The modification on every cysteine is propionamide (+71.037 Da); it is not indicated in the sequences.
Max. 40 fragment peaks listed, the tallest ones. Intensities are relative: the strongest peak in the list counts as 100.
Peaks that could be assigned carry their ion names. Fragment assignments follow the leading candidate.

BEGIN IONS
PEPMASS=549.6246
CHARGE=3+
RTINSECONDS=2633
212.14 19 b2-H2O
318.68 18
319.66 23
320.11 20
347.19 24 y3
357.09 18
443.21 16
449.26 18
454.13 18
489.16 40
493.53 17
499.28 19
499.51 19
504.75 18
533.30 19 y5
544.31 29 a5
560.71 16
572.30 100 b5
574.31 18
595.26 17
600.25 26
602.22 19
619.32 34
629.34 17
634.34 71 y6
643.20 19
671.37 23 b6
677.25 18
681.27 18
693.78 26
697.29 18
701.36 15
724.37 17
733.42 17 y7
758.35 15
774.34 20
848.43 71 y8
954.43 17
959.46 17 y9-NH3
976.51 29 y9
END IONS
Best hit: TKENVVQS[Formyl]VTSVAEK
Conf.: 90%
Not ruled out: none found
Modifications: formylation on S8
Matched intensity: 42%
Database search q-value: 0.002
Organism: Homo sapiens
Neutral mass: 1645.852 Da
Order taken from the database: T1-V5, S11-V12, A13-K15

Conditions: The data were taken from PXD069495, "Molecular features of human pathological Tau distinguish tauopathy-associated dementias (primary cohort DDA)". Organism of origin: Homo sapiens. Sample conditions: material: cerebral cortex; clinical group: Alzheimer disease; extract: sarkosyl-insoluble fraction. Peptides were produced with trypsin as the protease. Data acquired on timsTOF Pro.